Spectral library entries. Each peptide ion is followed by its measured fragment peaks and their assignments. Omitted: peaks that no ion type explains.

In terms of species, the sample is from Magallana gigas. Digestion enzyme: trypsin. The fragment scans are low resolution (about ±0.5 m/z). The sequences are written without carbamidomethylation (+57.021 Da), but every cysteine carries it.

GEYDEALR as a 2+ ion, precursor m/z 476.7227
187.13 , 5 b2; 359.39 , 2 y3; 383.79 , 10 y6(2+); 465.14 , 5 b4
467.69 , 100 precursor-18(2+); 488.31 , 3 y4; 603.32 , 8 y5; 604.38 , 2 y5 13C
766.41 , 22 y6; 767.35 , 1 y6 13C; 778.32 , 2 b7
Probability correct: 99%